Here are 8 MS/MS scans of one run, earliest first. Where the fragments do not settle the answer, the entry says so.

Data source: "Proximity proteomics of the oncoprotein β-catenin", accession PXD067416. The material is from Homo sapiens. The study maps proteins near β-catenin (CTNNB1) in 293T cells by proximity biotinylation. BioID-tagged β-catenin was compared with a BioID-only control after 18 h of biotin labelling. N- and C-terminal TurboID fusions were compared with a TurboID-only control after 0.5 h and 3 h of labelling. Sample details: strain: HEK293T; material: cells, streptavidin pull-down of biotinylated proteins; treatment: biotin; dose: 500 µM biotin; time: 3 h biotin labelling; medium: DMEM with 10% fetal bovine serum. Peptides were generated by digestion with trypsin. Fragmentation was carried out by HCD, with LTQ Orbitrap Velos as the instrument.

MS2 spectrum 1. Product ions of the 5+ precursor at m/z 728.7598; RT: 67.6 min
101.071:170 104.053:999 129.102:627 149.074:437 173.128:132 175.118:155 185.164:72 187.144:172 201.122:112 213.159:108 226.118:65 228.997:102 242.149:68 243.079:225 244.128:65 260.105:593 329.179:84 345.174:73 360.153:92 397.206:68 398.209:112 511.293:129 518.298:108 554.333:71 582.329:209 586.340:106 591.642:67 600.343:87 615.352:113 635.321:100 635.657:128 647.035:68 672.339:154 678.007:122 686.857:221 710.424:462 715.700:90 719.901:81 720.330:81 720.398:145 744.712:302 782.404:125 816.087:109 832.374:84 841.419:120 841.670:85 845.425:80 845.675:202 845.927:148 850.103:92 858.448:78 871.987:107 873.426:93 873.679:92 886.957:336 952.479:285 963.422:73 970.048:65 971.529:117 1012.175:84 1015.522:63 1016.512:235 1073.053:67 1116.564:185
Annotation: y1 +R at 175.118, y5 at 586.340, y14^2 at 686.857, y17^2 +TNK at 858.448, y18^2 +G at 886.957, y18^3 at 591.642, y19^2 +M at 952.479, y19^3 at 635.321, y20^2 +Q at 1016.512, y20^3 at 678.007, y21^2 +L at 1073.053, y21^3 at 715.700, y22^2 +S at 1116.564, y22^3 at 744.712, y23^3 +I at 782.404, y24^3 +T at 816.087, y29^3 at 1012.175, b2 +MQ at 260.105, b8 at 963.422, b2-NH3 at 243.079, IS-CO internal at 173.128, IS internal at 201.122, APG internal at 226.118, LQ internal at 242.149, DK internal at 244.128, SLQ internal at 329.179, TDK internal at 345.174, PFD internal at 360.153, imm Q at 101.071, imm M at 104.053, y19^3 iso1 at 635.657
Best candidate: MQTDKPFDQTTISLQMGTNKGASQAGMLAPGTRR selected as M+2 [80%] or MQTDKPFDQ(deam)TTISLQMGTNKGASQAGMLAPGTRR selected as M+1 [5%]

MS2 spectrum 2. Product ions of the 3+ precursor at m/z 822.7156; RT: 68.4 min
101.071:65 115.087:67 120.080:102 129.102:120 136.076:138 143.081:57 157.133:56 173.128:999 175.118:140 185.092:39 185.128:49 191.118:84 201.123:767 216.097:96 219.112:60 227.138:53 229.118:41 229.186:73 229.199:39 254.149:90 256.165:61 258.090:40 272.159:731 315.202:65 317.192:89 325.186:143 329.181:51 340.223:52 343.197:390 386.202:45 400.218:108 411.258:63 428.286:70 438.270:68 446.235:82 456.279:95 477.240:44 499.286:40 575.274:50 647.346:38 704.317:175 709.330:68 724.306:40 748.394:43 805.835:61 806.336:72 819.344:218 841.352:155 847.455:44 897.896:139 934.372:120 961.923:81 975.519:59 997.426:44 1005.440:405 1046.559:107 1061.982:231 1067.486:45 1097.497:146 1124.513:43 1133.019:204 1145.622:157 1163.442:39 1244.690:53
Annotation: y1 +R at 175.118, y3 +AA at 317.192, y4 +E at 446.235, y5 +E at 575.274, y6 +E at 704.317, y7 +D at 819.344, y8 +D at 934.372, y10 +ND at 1163.442, y12^2 +QR at 724.306, y13^2 +Y at 805.835, y14^2 +A at 841.352, y15^2 +I at 897.896, y16^2 +Q at 961.923, y17^2 +S at 1005.440, y18^2 +L at 1061.982, y19^2 +A at 1097.497, y20^2 +A at 1133.019, b2 +SL at 201.123, b3 +A at 272.159, b4 +A at 343.197, b5 +L at 456.279, y20-NH3^2 at 1124.513, b3-H2O at 254.149, b4-H2O at 325.186, b5-H2O at 438.270, a2 at 173.128, a4 at 315.202, a5 at 428.286, AA-CO internal at 115.087, AA internal at 143.081, LA-CO internal at 157.133, LA internal at 185.128, SQ internal at 216.097, LAA internal at 256.165, LSQ internal at 329.181, ALSQ internal at 400.218, imm Q at 101.071, imm Y at 136.076, y13^2 iso1 at 806.336
Best candidate: SLAALSQIAYQRNDDDEEEAAR selected as M+1 [99%]

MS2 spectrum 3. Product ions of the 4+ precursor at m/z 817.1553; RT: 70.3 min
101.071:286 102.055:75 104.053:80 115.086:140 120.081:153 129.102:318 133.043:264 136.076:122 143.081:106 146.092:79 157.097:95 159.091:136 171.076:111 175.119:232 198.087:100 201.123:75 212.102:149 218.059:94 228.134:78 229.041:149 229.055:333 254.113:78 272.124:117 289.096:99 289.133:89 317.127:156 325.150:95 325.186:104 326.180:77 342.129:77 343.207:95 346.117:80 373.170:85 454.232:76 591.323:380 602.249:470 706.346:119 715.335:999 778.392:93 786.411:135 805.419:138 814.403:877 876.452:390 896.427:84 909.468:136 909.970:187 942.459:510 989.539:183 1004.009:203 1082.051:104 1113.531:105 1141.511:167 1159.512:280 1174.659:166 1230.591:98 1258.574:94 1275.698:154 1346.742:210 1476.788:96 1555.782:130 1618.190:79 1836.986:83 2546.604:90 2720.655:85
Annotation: y1 +R at 175.119, y3 +PA at 343.207, y5 +TF at 591.323, y6 +D at 706.346, y7 +V at 805.419, y8 +A at 876.452, y9 +L at 989.539, y11 +GK at 1174.659, y12 +T at 1275.698, y13 +A at 1346.742, y18^2 at 909.468, b5 at 602.249, b6 +L at 715.335, b7 +V at 814.403, b8 +Q at 942.459, b10 +C(cam)G at 1159.512, b11 +V at 1258.574, y3-NH3 at 326.180, b10-H2O at 1141.511, a7 at 786.411, a11 at 1230.591, GV-CO internal at 129.102, GV internal at 157.097, VT internal at 201.123, C(cam)G internal at 218.059, VQ internal at 228.134, SPS-H2O internal at 254.113, SPS internal at 272.124, QC(cam) internal at 289.096, C(cam)GV internal at 317.127, QC(cam)G internal at 346.117, TSPS internal at 373.170, imm Q at 101.071, imm E at 102.055, imm F at 120.081, imm C(cam) at 133.043, y18^2 iso1 at 909.970
Best candidate: RQDSDLVQC(cam)GVTSPSSAEATGKLAVDTFPAR selected as M+2 [99%]

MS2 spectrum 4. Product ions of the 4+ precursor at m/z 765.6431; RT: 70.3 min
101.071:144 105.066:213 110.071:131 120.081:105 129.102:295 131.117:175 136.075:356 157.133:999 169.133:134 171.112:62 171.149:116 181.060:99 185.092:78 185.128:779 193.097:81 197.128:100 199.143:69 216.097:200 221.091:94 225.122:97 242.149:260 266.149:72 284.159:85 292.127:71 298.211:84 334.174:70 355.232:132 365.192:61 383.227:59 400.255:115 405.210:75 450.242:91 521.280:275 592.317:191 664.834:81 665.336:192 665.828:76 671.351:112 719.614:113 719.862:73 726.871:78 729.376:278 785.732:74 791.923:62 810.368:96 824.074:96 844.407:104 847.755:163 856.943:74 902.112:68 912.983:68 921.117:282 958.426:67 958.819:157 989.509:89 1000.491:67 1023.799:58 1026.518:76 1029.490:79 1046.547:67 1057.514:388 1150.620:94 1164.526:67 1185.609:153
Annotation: y4 at 450.242, y5 +A at 521.280, y6 +A at 592.317, y7 +H at 729.376, y7^2 at 365.192, y8 +D at 844.407, y10 +GV at 1000.491, y11 +G at 1057.514, y12 +K at 1185.609, y14^2 +GV at 671.351, y16^2 +LQ at 791.923, y18^2 +LE at 912.983, y22^3 at 785.732, y23^3 +D at 824.074, y24^3 +A at 847.755, y25^3 +Y at 902.112, y26^3 +G at 921.117, y27^3 +L at 958.819, b2 +AL at 185.128, b3 +L at 298.211, b4 +G at 355.232, y15-NH3^2 at 726.871, b12-H2O^2 at 665.336, b12-NH3^2 at 665.828, a2 at 157.133, LG internal at 171.112, GY-CO internal at 193.097, GY internal at 221.091, LQ internal at 242.149, GYA internal at 292.127, LGY internal at 334.174, LGYA internal at 405.210, imm Q at 101.071, imm H at 110.071, imm F at 120.081, imm Y at 136.075
Best candidate: ALLGYADNQC(cam)KLELQGVKGGVDHAAAFGR selected as M+1 [85%] or ALLGYADN(deam)QC(cam)KLELQGVKGGVDHAAAFGR [10%]

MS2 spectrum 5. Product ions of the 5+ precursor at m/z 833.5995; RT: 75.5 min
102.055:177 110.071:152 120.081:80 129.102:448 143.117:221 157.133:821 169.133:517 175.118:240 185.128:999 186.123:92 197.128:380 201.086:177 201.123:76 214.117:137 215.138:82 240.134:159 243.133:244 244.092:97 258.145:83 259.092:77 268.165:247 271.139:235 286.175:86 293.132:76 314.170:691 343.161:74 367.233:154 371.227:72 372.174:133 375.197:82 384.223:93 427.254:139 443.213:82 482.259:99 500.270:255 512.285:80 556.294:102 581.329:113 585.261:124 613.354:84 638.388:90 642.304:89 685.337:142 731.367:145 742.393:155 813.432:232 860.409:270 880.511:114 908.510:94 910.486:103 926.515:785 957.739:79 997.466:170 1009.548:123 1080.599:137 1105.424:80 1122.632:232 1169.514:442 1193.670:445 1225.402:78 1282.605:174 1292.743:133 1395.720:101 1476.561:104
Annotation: y1 +R at 175.118, y3 +AE at 375.197, y6 +ENL at 731.367, y7 +E at 860.409, y8 +H at 997.466, y10 +GD at 1169.514, y10^2 at 585.261, y11 +L at 1282.605, b2 +LA at 185.128, b3 +E at 314.170, b4 +L at 427.254, b5 +E at 556.294, b6 +E at 685.337, b7 +K at 813.432, b8 +L at 926.515, b9^2 +P at 512.285, b10 +V at 1122.632, b11 +A at 1193.670, b12 +V at 1292.743, b8-H2O at 908.510, a2 at 157.133, a3 at 286.175, PV-CO internal at 169.133, VN-CO internal at 186.123, PV internal at 197.128, AE internal at 201.086, VN internal at 214.117, EL-CO internal at 215.138, EK-H2O internal at 240.134, EL internal at 243.133, NE internal at 244.092, EK internal at 258.145, EE internal at 259.092, PVA internal at 268.165, VNE internal at 343.161, PVAV internal at 367.233, EKL internal at 371.227, ELE internal at 372.174, VAVN internal at 384.223, AELE internal at 443.213, LEEK internal at 500.270, imm E at 102.055, imm H at 110.071
Best candidate: LAELEEKLPVAVNEQTGNGERDEMDLLGDHEENLAER selected as M+1 [45%] or LAELEEKLPVAVNEQTGN(deam)GERDEMDLLGDHEENLAER [45%] or LAELEEKLPVAVN(deam)EQTGNGERDEMDLLGDHEENLAER [5%]

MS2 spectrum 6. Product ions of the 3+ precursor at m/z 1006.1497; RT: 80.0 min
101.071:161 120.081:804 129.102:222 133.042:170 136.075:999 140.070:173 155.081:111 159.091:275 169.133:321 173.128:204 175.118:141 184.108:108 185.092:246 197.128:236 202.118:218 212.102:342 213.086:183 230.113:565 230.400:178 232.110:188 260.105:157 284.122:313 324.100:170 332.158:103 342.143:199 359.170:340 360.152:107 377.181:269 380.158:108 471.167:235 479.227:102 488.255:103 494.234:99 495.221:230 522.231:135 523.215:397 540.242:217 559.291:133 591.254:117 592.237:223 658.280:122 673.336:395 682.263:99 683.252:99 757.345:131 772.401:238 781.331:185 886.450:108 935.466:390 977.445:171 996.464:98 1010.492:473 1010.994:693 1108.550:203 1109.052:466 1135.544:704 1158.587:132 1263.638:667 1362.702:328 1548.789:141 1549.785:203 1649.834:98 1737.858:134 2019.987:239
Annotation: y1 +R at 175.118, y4 +NQA at 488.255, y5 +A at 559.291, y6 +N at 673.336, y7 +V at 772.401, y8 +Y at 935.466, y10 +EA at 1135.544, y11 +K at 1263.638, y12 +V at 1362.702, y13 +W at 1548.789, y14 +T at 1649.834, y18 at 2019.987, y18^2 at 1010.492, y20^2 +PV at 1108.550, b2 +QT at 230.113, b3 +F at 377.181, b4 +Y at 540.242, b2-H2O at 212.102, b2-NH3 at 213.086, b3-H2O at 359.170, b3-NH3 at 360.152, b4-H2O at 522.231, b4-NH3 at 523.215, b5-H2O at 682.263, b5-NH3 at 683.252, b6-H2O at 781.331, b8-H2O at 977.445, b17-NH3^2 at 996.464, a1 at 101.071, a2 at 202.118, PG internal at 155.081, VP-CO internal at 169.133, VP internal at 197.128, C(cam)V-CO internal at 232.110, C(cam)V internal at 260.105, PGE internal at 284.122, YC(cam) internal at 324.100, FYC(cam) internal at 471.167, PGESTW internal at 658.280, imm F at 120.081, imm C(cam) at 133.042, imm Y at 136.075, imm W at 159.091, y18^2 iso1 at 1010.994, y20^2 iso1 at 1109.052, y13 iso1 at 1549.785
Best candidate: QTFYC(cam)VPVPGESTWVKEAYVNANQAR selected as M+2 [99%]

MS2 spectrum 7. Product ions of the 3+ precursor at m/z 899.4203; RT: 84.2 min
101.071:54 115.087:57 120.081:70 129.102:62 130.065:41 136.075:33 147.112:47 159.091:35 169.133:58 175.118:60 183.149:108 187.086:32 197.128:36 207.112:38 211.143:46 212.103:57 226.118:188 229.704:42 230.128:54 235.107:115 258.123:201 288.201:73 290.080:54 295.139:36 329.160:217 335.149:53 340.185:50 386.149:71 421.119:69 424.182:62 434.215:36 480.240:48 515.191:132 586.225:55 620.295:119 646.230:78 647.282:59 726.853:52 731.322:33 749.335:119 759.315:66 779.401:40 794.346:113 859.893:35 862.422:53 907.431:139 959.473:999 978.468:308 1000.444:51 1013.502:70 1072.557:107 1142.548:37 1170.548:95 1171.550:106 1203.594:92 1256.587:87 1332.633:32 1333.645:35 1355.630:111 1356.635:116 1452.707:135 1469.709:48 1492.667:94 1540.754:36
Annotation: y1 +R at 175.118, y2 +C(cam) at 335.149, y3 +V at 434.215, y4 +W at 620.295, y5 +E at 749.335, y6 +I at 862.422, y7 +P at 959.473, y7^2 at 480.240, y8 +I at 1072.557, y10 +EM at 1332.633, b6 at 647.282, b7 +F at 794.346, b8 +I at 907.431, b9 +A at 978.468, b11 +PQ at 1203.594, b13 +C(cam)E at 1492.667, y5-H2O at 731.322, b15-H2O^2 at 859.893, IP-CO internal at 183.149, IP internal at 211.143, PQ internal at 226.118, C(cam)E internal at 290.080, PIE internal at 340.185, PQC(cam) internal at 386.149, C(cam)EM internal at 421.119, PQC(cam)E internal at 515.191, PQC(cam)EM internal at 646.230, PQC(cam)EMI internal at 759.315, imm Q at 101.071, imm F at 120.081, imm W at 159.091, y10 iso1 at 1333.645
Best candidate: KC(cam)GETAFIAPQC(cam)EMIPIEWVC(cam)R selected as M+1 [80%] or KC(cam)GETAFIAPQ(deam)C(cam)EMIPIEWVC(cam)R [10%]

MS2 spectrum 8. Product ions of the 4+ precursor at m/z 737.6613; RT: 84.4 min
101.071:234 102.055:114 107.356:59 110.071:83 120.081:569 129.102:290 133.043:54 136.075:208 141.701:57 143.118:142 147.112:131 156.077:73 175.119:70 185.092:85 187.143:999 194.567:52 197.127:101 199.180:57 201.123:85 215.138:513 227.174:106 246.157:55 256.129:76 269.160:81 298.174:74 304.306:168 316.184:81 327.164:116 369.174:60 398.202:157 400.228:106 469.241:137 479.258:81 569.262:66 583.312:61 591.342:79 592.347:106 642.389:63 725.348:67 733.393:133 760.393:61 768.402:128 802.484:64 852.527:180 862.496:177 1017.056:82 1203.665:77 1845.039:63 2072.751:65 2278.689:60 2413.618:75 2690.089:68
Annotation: y1 +K at 147.112, y6 at 591.342, y8^3 +TI at 269.160, y9 +G at 862.496, y12 +NNL at 1203.665, y18 at 1845.039, y20^2 +GM at 1017.056, b2 +TL at 215.138, b3 +T at 316.184, y1-H2O at 129.102, b2-H2O at 197.127, b3-H2O at 298.174, a2 at 187.143, y6 iso1 at 592.347
Best candidate: TLTLVDTGIGMTKADLINNLGTIAKSGTK selected as M+1 [60%] or TLTIVDTGIGMTKADLINNLGTIAKSGTK selected as M+1 [30%]